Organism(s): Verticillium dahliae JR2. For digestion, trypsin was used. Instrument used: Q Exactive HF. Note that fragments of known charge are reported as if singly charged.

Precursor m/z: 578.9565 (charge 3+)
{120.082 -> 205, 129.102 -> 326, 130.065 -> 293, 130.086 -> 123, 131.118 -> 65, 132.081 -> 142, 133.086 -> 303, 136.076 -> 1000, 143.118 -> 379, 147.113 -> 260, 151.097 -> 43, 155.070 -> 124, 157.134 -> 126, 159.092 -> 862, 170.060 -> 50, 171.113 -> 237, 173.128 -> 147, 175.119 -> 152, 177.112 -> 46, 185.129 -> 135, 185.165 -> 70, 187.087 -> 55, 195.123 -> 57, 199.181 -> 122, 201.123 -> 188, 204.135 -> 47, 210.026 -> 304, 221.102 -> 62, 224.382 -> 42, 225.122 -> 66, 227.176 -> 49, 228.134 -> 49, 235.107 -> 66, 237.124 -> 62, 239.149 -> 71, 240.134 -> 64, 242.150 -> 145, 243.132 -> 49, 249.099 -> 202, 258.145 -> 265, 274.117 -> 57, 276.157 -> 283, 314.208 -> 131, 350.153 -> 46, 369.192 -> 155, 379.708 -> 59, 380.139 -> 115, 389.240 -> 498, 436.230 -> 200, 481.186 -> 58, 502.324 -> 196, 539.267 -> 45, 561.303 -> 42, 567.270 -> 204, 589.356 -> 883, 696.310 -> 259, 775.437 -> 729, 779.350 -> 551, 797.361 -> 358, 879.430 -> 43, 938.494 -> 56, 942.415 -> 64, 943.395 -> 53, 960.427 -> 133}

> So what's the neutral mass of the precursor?
Result 1733.848 Da; calc: (m/z − 1.00728) × 3.

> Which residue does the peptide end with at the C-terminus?
Lysine, K.

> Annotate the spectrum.
- 147.113: y1+
- 276.157: y2+
- 389.240: y3+
- 195.123: y3++
- 502.324: y4+
- 589.356: y5+
- 775.437: y6+
- 938.494: y7+
- 171.113: b2+
- 436.230: b4+
- 567.270: b5+
- 696.310: b6+
- 797.361: b7+
- 960.427: b8+
- 129.102: y1-H2O+
- 130.086: y1-NH3+
- 258.145: y2-H2O+
- 379.708: y6-NH3++
- 779.350: b7-H2O+
- 942.415: b8-H2O+
- 943.395: b8-NH3+
- 143.118: a2+
- 173.128: int SI-CO
- 199.181: int IL-CO
- 201.123: int SI
- 225.122: int LE-H2O
- 227.176: int IL
- 228.134: int VQ
- 243.132: int LE
- 274.117: int WS
- 314.208: int SIL
- 350.153: int YW
- 136.076: immonium Y
- 159.092: immonium W

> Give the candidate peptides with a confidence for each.
AVQHMETYWSILEK
Match confidence: 99%

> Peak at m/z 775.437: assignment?
What appears at m/z 775.437 is y6+, namely the last 6 residues (WSILEK), charge 1+.